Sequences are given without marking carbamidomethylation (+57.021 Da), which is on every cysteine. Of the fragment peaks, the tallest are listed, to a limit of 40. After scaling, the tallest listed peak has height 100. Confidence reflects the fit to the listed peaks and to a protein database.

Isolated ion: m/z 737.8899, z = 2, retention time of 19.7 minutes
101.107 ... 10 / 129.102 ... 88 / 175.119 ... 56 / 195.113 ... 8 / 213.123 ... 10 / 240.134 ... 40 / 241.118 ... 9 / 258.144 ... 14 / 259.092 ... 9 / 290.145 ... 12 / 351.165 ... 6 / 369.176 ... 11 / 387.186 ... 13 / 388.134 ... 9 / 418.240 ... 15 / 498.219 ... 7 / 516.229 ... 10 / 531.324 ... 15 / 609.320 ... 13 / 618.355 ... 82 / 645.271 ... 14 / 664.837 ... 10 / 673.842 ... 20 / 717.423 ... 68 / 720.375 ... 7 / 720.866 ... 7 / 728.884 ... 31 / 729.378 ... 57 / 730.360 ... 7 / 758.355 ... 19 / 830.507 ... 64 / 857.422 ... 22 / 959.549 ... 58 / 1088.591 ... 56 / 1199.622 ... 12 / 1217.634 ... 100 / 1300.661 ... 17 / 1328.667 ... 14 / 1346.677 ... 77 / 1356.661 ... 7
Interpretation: KEEEELVSLKDR
Estimated confidence: almost certain
Mods: none | Chemical formula: C62H107N17O24 | Calculated mass: 1473.7675 Da | Explained intensity: 88% | Bonds covered: 11 of 11 | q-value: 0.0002 | Neutral mass: 1473.765 Da | Stretches of unproven order: none
Annotation: 101.11 = a(1), 175.12 = y(1), 240.13 = b(2)-H2O, 241.12 = b(2)-NH3, 258.14 = b(2), 259.09 = internal-EE, 290.15 = y(2), 369.18 = b(3)-H2O, 387.19 = b(3), 388.13 = internal-EEE, 418.24 = y(3), 498.22 = b(4)-H2O, 516.23 = b(4), 531.32 = y(4), 609.32 = y(10)++, 618.36 = y(5), 645.27 = b(5), 664.84 = y(11)-H2O++, 673.84 = y(11)++, 717.42 = y(6), 728.88 = p-H2O++, 729.38 = p-NH3++, 730.36 = a(6), 758.36 = b(6), 830.51 = y(7), 857.42 = b(7), 959.55 = y(8), 1088.59 = y(9), 1199.62 = y(10)-H2O, 1217.63 = y(10), 1300.66 = b(11), 1328.67 = y(11)-H2O, 1346.68 = y(11)

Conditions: Sample from Homo sapiens. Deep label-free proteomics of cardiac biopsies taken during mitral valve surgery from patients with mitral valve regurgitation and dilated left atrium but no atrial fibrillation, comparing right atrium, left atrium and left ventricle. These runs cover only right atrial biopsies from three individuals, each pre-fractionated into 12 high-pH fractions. The sample: material: right atrium biopsy; clinical group: mitral valve regurgitation; fraction: 11. The digestion used trypsin. Instrument: Q Exactive (fragmentation by HCD).